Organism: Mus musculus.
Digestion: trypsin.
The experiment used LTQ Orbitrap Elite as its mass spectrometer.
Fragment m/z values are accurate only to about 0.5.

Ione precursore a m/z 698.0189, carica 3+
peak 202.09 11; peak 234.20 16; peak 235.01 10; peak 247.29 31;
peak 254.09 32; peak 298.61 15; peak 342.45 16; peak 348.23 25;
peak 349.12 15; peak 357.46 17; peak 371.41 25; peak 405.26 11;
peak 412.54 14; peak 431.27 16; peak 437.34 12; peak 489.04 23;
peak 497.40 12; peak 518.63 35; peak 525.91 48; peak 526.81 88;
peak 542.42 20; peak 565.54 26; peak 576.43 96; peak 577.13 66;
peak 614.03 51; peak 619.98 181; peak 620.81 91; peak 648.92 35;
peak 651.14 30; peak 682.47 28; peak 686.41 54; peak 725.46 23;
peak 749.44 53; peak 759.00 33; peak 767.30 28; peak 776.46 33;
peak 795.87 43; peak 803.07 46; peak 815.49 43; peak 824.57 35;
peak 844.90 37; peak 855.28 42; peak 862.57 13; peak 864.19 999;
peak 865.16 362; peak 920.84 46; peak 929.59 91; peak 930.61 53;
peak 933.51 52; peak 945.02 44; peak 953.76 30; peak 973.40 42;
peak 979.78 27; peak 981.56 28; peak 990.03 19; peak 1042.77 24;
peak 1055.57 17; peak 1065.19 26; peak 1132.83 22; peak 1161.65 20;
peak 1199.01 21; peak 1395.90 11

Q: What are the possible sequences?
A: FSMPSLK[Label:13C(6)15N(2)]GEGPELDVNMPK[Label:13C(6)15N(2)]
ID confidence: 0.98

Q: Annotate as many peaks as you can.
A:
| m/z | ion |
|---|---|
| 348.23 | b3-H2O |
| 525.91 | y9++ |
| 576.43 | y16+++ |
| 619.98 | y17+++ |
| 682.47 | b13-H2O++ |
| 815.49 | y15++ |
| 824.57 | y7 |
| 864.19 | y16++ |
| 929.59 | y17++ |